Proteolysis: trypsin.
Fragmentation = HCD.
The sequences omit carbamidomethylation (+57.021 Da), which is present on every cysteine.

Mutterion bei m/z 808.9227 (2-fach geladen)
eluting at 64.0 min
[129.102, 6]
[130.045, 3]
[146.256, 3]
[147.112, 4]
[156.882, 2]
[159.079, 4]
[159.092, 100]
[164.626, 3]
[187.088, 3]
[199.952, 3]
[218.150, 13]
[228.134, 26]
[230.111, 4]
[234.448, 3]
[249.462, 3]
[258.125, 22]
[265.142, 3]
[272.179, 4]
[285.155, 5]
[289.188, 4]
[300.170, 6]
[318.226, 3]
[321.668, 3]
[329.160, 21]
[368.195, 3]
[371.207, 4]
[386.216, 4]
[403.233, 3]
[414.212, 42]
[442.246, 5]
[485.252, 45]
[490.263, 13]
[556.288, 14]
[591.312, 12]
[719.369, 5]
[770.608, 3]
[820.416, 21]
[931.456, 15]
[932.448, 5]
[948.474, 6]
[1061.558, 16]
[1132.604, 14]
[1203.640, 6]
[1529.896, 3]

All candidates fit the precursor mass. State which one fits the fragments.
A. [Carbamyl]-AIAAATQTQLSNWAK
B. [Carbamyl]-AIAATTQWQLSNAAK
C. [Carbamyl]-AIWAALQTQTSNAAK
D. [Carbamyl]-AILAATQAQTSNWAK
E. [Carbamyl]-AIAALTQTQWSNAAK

Result: C, [Carbamyl]-AIWAALQTQTSNAAK. Matched b and y ions by option: 3 for A, 6 for B, 16 for C, 3 for D and 6 for E.

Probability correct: 0.99
Assignments: 147.112 is y1 | 218.150 is y2 | 289.188 is y3 | 403.233 is y4 | 490.263 is y5 | 591.312 is y6 | 719.369 is y7 | 820.416 is y8 | 948.474 is y9 | 1061.558 is y10 | 1132.604 is y11 | 1203.640 is y12 | 228.134 is b2 | 414.212 is b3 | 485.252 is b4 | 556.288 is b5 | 129.102 is y1-H2O | 931.456 is y9-NH3 | 386.216 is a3 | 258.125 is internal WA | 300.170 is internal IW | 329.160 is internal WAA | 371.207 is internal IWA | 442.246 is internal IWAA | 159.092 is W immonium